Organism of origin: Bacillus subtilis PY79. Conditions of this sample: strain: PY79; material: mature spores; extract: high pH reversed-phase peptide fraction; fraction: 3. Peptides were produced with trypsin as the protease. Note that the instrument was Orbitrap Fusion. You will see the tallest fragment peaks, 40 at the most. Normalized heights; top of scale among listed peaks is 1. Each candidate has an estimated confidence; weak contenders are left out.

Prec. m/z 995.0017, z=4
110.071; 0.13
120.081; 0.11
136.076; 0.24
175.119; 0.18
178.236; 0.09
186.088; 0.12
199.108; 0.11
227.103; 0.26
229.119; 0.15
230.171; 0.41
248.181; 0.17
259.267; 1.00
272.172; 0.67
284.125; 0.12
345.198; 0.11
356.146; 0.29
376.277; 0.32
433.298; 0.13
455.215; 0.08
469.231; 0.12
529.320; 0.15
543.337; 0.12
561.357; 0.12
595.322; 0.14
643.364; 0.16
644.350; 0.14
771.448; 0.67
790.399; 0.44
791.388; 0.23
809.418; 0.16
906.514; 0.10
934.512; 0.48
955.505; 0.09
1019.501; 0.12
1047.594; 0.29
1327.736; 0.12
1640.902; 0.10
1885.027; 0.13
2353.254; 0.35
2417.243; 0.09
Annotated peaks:
175.119,y1+
2417.243,y18+
345.198,b1+
529.320,b3+
643.364,b4+
790.399,b5+
1327.736,y9-CH4SO+
1640.902,y12-CH4SO+
1885.027,y14-CH4SO+
2353.254,y18-CH4SO+
110.071,imm(H)
120.081,imm(F)
230.171,intact tag
What it could be:
#1 (tmt)-DAINM(ox)VEAGADEVPEEIMLEAIM(ox)FGHEEIK(tmt)R, probability 35%
#2 (tmt)-DAINM(ox)VEAGADEVPEEIM(ox)LEAIMFGHEEIK(tmt)R, probability 25%
Same sequence; the site is what is uncertain.
Observed mass: 3975.978 Da